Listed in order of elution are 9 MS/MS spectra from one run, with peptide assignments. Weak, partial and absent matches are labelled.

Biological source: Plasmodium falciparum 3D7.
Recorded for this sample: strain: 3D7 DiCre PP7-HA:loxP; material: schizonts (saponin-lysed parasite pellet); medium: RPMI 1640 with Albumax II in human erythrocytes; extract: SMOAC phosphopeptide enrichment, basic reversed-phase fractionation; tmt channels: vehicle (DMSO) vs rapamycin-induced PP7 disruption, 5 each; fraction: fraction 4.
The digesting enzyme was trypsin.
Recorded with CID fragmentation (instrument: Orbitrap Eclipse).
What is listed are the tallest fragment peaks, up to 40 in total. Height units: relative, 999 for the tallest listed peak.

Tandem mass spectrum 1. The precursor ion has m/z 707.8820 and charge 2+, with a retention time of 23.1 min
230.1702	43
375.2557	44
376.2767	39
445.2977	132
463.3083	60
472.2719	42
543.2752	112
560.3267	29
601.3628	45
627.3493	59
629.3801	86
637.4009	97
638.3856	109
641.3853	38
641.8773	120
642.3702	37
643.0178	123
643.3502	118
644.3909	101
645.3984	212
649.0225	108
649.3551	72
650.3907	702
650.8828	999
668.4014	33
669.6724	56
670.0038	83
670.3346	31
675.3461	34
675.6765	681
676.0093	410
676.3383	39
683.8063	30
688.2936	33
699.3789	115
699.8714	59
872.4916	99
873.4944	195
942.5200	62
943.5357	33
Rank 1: [TMT6plex]-QSRRDS[Phospho]K[TMT6plex]
Reliability: 0.90
Competing matches: n/a
Calculated mass: 1413.7495 Da; Bonds covered: 3 of 6; Order not fixed by the main ion series: Q1-R3, R4-D5
Assignments:
| m/z | ion |
|---|---|
| 376.2767 | y1 |
| 543.2752 | y2 |
| 601.3628 | b3 |
| 872.4916 | b5 |
| 445.2977 | y2-H3PO4 |
| 560.3267 | y3-H3PO4 |
| 699.3789 | p-NH3++ |
| 230.1702 | tag ion |

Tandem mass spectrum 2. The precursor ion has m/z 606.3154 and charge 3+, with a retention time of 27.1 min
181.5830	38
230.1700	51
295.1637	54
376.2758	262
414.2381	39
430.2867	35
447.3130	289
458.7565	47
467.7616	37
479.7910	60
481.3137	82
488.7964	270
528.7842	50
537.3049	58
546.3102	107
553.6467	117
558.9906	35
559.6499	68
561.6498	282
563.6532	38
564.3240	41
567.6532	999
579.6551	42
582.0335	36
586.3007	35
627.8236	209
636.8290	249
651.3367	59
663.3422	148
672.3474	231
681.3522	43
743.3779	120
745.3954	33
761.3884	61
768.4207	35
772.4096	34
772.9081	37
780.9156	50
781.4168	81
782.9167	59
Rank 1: [TMT6plex]-SLSEDRS[Phospho]NSRK[TMT6plex]
Reliability: 0.50
Competing matches: [TMT6plex]-SLSEDRSNS[Phospho]RK[TMT6plex], probability 0.40
Assignments for the leading candidate:
| m/z | ion |
|---|---|
| 376.2758 | y1 |
| 528.7842 | y6++ |
| 430.2867 | b2 |
| 761.3884 | b5 |
| 479.7910 | y6-H3PO4++ |
| 537.3049 | y7-H3PO4++ |
| 743.3779 | b5-H2O |
| 672.3474 | b10-H3PO4++ |
| 230.1700 | tag ion |

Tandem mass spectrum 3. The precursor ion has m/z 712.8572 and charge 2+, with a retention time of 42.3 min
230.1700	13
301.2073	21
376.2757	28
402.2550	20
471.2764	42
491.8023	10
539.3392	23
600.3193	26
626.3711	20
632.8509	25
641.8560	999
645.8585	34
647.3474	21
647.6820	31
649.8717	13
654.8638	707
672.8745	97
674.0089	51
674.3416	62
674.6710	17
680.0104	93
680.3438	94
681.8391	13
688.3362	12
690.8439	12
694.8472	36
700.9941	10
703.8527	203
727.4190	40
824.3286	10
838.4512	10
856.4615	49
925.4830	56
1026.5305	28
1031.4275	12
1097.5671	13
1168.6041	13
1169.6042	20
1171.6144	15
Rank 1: [TMT6plex]-ATS[Phospho]ETSYK[TMT6plex]
Reliability: 0.99
Competing matches: n/a
Calculated mass: 1423.7002 Da; Bonds covered: 7 of 7; Order not fixed by the main ion series: none
Assignments:
| m/z | ion |
|---|---|
| 376.2757 | y1 |
| 539.3392 | y2 |
| 626.3711 | y3 |
| 727.4190 | y4 |
| 856.4615 | y5 |
| 301.2073 | b1 |
| 402.2550 | b2 |
| 838.4512 | y5-H2O |
| 925.4830 | y6-H3PO4 |
| 1026.5305 | y7-H3PO4 |
| 471.2764 | b3-H3PO4 |
| 600.3193 | b4-H3PO4 |
| 1031.4275 | b7-H2O |
| 703.8527 | p-H2O++ |
| 230.1700 | tag ion |

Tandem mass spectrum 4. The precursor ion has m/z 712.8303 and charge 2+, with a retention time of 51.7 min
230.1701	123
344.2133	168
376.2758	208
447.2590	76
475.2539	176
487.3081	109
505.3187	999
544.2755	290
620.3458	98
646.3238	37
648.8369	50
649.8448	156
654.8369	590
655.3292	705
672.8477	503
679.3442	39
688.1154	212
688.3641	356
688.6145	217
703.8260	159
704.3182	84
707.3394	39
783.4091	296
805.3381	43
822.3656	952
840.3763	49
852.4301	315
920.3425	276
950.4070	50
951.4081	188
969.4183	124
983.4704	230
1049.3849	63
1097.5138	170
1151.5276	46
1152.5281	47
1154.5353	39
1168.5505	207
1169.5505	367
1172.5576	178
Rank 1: [TMT6plex]-NMS[Phospho]YDEK[TMT6plex]
Reliability: 0.99
Competing matches: n/a
Calculated mass: 1423.6460 Da; Bonds covered: 6 of 6; Order not fixed by the main ion series: none
Assignments:
| m/z | ion |
|---|---|
| 376.2758 | y1 |
| 505.3187 | y2 |
| 620.3458 | y3 |
| 783.4091 | y4 |
| 950.4070 | y5 |
| 344.2133 | b1 |
| 475.2539 | b2 |
| 920.3425 | b5 |
| 1049.3849 | b6 |
| 487.3081 | y2-H2O |
| 852.4301 | y5-H3PO4 |
| 983.4704 | y6-H3PO4 |
| 544.2755 | b3-H3PO4 |
| 707.3394 | b4-H3PO4 |
| 822.3656 | b5-H3PO4 |
| 951.4081 | b6-H3PO4 |
| 447.2590 | a2 |
| 703.8260 | p-H2O++ |
| 704.3182 | p-NH3++ |
| 230.1701 | tag ion |

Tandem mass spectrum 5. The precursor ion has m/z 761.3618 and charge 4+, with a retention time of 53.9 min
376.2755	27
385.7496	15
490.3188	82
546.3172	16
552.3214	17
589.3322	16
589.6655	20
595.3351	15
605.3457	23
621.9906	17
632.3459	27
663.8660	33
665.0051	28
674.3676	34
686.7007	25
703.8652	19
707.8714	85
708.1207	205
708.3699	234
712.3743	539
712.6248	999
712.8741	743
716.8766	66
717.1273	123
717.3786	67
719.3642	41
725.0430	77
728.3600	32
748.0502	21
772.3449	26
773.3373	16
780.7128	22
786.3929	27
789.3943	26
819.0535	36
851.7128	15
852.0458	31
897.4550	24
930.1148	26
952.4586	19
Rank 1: [TMT6plex]-K[TMT6plex]NS[Phospho]K[TMT6plex]HENEEEYDS[Phospho]DNK[TMT6plex]
Reliability: 0.90
Competing matches: n/a
Calculated mass: 3041.4192 Da; Bonds covered: 7 of 15; Order not fixed by the main ion series: K1-E9
Assignments:
| m/z | ion |
|---|---|
| 376.2755 | y1 |
| 490.3188 | y2 |
| 605.3457 | y3 |
| 772.3449 | y4 |
| 621.9906 | b9+++ |
| 665.0051 | b10+++ |
| 719.3642 | b11+++ |
| 851.7128 | b14+++ |
| 674.3676 | y4-H3PO4 |
| 789.3943 | y5-H3PO4 |
| 952.4586 | y6-H3PO4 |
| 385.7496 | b3-H3PO4++ |
| 852.0458 | b14+++ isotope |

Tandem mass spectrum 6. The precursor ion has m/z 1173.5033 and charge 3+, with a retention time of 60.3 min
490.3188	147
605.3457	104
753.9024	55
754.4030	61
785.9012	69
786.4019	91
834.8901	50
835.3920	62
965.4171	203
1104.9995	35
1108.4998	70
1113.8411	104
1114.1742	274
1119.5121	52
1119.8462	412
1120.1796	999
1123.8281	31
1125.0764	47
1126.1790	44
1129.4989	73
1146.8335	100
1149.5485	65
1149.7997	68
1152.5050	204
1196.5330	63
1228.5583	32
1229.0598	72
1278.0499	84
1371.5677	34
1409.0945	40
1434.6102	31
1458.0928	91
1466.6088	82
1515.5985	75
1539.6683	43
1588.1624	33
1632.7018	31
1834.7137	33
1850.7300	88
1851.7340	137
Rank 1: [TMT6plex]-DNNNYDYNENSYDK[TMT6plex]NS[Phospho]M[Oxidation]YDDNK[TMT6plex]
Reliability: 0.60
Competing matches: something unlisted, probability 0.40
Assignments:
| m/z | ion |
|---|---|
| 490.3188 | y2 |
| 605.3457 | y3 |
| 834.8901 | y9++ |
| 965.4171 | b6 |
| 1371.5677 | b9 |
| 1850.7300 | b13 |
| 785.9012 | y9-H3PO4++ |
| 1228.5583 | y16-H3PO4++ |
| 1152.5050 | b15-H2O++ |
| 786.4019 | y9-H3PO4++ isotope |
| 835.3920 | y9++ isotope |
| 1229.0598 | y16-H3PO4++ isotope |
| 1851.7340 | b13 isotope |

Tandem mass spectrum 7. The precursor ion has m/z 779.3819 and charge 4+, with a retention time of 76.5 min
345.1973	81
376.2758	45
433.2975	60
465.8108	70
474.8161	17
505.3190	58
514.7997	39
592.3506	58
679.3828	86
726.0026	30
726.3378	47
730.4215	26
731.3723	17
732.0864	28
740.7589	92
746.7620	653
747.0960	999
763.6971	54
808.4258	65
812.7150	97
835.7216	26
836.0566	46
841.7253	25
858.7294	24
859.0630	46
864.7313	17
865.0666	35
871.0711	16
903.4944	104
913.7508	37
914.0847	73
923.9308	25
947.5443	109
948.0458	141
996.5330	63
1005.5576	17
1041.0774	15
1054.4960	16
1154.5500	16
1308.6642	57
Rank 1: [TMT6plex]-SYTSRIS[Phospho]RINDDEPYSIESSEK[TMT6plex]
Reliability: 0.25
Competing matches: [TMT6plex]-S[Phospho]YTSRISRINDDEPYSIESSEK[TMT6plex], probability 0.25; [TMT6plex]-SYTS[Phospho]RISRINDDEPYSIESSEK[TMT6plex], probability 0.15; [TMT6plex]-SYTSRISRINDDEPYS[Phospho]IESSEK[TMT6plex], probability 0.10; something unlisted, probability 0.25
Assignments for the leading candidate:
| m/z | ion |
|---|---|
| 376.2758 | y1 |
| 505.3190 | y2 |
| 592.3506 | y3 |
| 679.3828 | y4 |
| 808.4258 | y5 |
| 923.9308 | b13++ |
| 812.7150 | b18+++ |
| 841.7253 | b19+++ |
| 913.7508 | b21+++ |
| 903.4944 | y6-H2O |
| 914.0847 | b21+++ isotope |

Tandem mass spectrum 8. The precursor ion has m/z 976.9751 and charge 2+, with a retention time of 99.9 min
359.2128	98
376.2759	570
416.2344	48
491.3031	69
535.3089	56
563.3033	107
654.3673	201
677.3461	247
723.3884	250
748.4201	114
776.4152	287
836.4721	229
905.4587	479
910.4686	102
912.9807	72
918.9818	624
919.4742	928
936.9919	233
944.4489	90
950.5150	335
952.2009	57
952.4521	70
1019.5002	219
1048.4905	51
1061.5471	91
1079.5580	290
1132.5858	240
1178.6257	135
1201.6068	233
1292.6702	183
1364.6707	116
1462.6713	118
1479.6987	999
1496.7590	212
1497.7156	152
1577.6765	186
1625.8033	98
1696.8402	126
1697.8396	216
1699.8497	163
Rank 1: [TMT6plex]-EGFNVENLS[Phospho]YDK[TMT6plex]
Reliability: 0.99
Competing matches: n/a
Calculated mass: 1951.9334 Da; Bonds covered: 11 of 11; Order not fixed by the main ion series: none
Assignments:
| m/z | ion |
|---|---|
| 376.2759 | y1 |
| 491.3031 | y2 |
| 654.3673 | y3 |
| 1048.4905 | y6 |
| 359.2128 | b1 |
| 416.2344 | b2 |
| 563.3033 | b3 |
| 677.3461 | b4 |
| 776.4152 | b5 |
| 905.4587 | b6 |
| 1019.5002 | b7 |
| 1132.5858 | b8 |
| 1577.6765 | b11 |
| 723.3884 | y4-H3PO4 |
| 836.4721 | y5-H3PO4 |
| 950.5150 | y6-H3PO4 |
| 1079.5580 | y7-H3PO4 |
| 1178.6257 | y8-H3PO4 |
| 1292.6702 | y9-H3PO4 |
| 1496.7590 | y11-H3PO4 |
| 1201.6068 | b9-H3PO4 |
| 1364.6707 | b10-H3PO4 |
| 1479.6987 | b11-H3PO4 |
| 535.3089 | a3 |
| 748.4201 | a5 |

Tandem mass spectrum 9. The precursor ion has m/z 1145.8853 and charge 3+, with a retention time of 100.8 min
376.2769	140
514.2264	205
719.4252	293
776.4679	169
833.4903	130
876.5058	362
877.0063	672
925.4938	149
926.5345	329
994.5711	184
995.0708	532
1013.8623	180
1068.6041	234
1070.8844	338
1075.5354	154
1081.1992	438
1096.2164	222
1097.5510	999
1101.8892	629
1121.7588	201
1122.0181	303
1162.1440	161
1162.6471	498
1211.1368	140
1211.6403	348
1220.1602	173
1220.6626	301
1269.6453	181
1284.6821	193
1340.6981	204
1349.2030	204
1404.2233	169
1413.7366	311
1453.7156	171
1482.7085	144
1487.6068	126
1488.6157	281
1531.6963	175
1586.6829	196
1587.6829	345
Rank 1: [Acetyl]-SGNNVQEEDSTFHVSNLYS[Phospho]ETEIK[TMT6plex]K[TMT6plex]
Reliability: 0.60
Competing matches: [Acetyl]-SGNNVQEEDSTFHVSNLYSET[Phospho]EIK[TMT6plex]K[TMT6plex], probability 0.25
Assignments for the leading candidate:
| m/z | ion |
|---|---|
| 376.2769 | y1 |
| 925.4938 | y11++ |
| 1211.1368 | y16++ |
| 514.2264 | b5 |
| 1487.6068 | b13 |
| 1586.6829 | b14 |
| 719.4252 | y8-H3PO4++ |
| 876.5058 | y11-H3PO4++ |
| 994.5711 | y13-H3PO4++ |
| 1162.1440 | y16-H3PO4++ |
| 877.0063 | y11-H3PO4++ isotope |
| 1211.6403 | y16++ isotope |
| 1587.6829 | b14 isotope |